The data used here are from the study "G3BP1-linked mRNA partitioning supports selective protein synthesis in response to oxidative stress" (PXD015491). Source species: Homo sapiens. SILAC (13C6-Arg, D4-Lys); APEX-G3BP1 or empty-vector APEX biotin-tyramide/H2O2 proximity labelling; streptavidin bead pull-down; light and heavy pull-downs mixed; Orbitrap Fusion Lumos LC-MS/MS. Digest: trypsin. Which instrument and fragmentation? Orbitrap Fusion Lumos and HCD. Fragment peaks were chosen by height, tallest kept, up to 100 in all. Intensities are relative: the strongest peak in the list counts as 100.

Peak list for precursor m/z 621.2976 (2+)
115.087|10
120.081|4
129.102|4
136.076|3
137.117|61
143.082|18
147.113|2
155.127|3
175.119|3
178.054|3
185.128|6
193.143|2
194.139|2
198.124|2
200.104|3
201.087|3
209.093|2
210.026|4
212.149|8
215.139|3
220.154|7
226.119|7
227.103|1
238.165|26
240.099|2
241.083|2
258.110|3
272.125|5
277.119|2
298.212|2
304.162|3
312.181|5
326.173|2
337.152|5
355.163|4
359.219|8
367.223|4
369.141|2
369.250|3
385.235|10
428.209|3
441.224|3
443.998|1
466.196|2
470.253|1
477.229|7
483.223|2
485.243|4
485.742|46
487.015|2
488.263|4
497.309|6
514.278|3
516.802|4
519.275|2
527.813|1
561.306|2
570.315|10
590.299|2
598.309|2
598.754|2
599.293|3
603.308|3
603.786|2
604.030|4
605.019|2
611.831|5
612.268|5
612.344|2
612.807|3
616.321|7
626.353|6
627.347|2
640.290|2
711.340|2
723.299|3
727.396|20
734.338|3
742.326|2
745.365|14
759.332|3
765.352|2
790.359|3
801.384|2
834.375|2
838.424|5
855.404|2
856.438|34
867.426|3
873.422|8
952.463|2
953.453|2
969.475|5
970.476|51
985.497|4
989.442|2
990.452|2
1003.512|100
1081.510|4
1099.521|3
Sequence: AAEPQEQEFGK[Label:13C(6)15N(2)]
Confidence in the match: 99%
Molecular formula: C47[13C]6H80N12[15N]2O20
Explained intensity: 44%
Cleavages seen: 9 of 10
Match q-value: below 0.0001
Protein's organism: Homo sapiens
Precursor neutral mass: 1240.581 Da
Peak identities: 155.127 -> y1, 212.149 -> y2, 359.219 -> y3, 488.263 -> y4, 616.321 -> y5, 745.365 -> y6, 873.422 -> y7, 970.476 -> y8, 485.742 -> y8²⁺, 1099.521 -> y9, 143.082 -> b2, 272.125 -> b3, 137.117 -> y1-H2O, 194.139 -> y2-H2O, 470.253 -> y4-H2O, 598.309 -> y5-H2O, 599.293 -> y5-NH3, 855.404 -> y7-H2O, 428.209 -> y7-H2O²⁺, 952.463 -> y8-H2O, 953.453 -> y8-NH3, 477.229 -> y8-NH3²⁺, 1081.510 -> y9-H2O, 115.087 -> a2, 337.152 -> EPQ-H2O internal, 355.163 -> EPQ internal, 483.223 -> PQEQ internal, 612.268 -> PQEQE internal, 759.332 -> PQEQEF internal, 120.081 -> imm. F